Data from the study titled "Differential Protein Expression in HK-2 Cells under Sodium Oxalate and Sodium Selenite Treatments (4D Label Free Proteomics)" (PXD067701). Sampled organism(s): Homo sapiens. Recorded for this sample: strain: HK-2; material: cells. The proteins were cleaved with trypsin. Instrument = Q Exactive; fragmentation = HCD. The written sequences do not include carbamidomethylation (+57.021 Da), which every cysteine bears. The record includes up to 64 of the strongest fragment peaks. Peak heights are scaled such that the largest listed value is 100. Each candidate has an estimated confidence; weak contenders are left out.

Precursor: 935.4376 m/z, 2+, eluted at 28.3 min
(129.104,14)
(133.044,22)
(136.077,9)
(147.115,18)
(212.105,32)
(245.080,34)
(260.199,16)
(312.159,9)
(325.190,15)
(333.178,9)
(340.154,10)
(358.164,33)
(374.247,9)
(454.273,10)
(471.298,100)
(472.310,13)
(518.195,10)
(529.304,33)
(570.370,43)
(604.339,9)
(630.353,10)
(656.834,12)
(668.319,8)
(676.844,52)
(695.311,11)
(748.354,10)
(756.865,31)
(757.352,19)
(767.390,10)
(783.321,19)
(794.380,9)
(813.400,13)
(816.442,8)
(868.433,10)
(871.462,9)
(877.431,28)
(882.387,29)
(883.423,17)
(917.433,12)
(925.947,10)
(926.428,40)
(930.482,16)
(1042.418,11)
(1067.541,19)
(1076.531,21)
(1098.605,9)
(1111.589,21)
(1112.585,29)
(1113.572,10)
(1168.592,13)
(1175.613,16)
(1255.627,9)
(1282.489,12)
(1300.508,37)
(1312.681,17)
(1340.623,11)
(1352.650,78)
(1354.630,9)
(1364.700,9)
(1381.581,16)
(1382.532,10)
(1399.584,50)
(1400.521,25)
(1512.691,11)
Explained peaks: 129.10 is y1-18; 133.04 is imm(C(cam)); 147.12 is y1; 212.11 is PN internal; 245.08 is b2; 260.20 is y2; 312.16 is DVP internal; 325.19 is PNI internal; 340.15 is b3-18; 358.16 is b3; 374.25 is y3; 454.27 is y4-17; 471.30 is y4; 518.20 is b4; 570.37 is y5; 668.32 is y12-17(2+); 676.84 is y12(2+); 748.35 is y13-17(2+); 756.87 is y13(2+); 813.40 is y14(2+); 816.44 is y7; 926.43 is p-18(2+); 930.48 is y8; 1067.54 is y9; 1168.59 is y10; 1255.63 is y11; 1282.49 is b11-18; 1300.51 is b11; 1381.58 is b12-18; 1382.53 is b12-17; 1399.58 is b12; 1512.69 is y13
Top hit: EDICPSTHNMDVPNIK
ID confidence: high, 99%
Alternative assignments: none
PTMs: only the fixed ones; Elemental formula: C77H124N22O28S2; Mass error: +11.2 ppm; Bonds covered: 13 of 15; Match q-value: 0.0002